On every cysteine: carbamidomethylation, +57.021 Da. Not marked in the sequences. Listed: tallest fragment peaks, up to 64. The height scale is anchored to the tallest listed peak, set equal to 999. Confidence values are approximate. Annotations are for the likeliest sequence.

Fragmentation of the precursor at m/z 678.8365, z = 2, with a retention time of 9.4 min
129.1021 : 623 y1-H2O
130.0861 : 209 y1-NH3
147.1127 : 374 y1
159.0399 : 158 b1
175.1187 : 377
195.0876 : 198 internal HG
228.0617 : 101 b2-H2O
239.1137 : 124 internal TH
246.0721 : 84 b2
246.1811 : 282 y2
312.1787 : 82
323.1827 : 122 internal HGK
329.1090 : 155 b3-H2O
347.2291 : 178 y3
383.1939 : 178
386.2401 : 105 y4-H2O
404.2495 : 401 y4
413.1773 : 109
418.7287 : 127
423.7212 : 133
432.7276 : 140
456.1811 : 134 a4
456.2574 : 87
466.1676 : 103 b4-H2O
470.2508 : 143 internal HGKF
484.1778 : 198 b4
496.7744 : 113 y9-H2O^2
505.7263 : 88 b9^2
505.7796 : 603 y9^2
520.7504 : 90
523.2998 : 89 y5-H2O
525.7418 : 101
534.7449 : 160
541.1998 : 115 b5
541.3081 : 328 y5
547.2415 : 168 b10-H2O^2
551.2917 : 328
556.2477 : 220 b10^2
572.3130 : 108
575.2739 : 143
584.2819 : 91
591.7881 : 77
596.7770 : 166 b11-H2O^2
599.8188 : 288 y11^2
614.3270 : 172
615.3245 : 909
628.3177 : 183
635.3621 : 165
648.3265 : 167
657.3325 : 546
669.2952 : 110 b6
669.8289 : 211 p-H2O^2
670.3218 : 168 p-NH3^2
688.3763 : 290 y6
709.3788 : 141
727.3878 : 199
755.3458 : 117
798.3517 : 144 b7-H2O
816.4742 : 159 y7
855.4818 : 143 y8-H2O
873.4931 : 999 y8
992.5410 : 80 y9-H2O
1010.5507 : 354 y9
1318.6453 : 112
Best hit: [Carbamyl]-DSTHGKFHGTVK
P(correct): 0.99
Modifications: carbamylation on the N-terminus
Theoretical neutral mass: 1355.6582 Da
Mass error: +0.2 ppm
Explained intensity: 63%
Bond coverage: 11 of 11
Organism: Homo sapiens
Order not fixed by the main ion series: none

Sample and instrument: Origin (species): Homo sapiens. Sample conditions: clinical group: histologically normal; time: adult; material: natural killer cells; extract: basic reversed-phase peptide fractionation; method: basic reversed-phase fractionation, LTQ Orbitrap Elite; fraction: 17. The fragments were produced by HCD.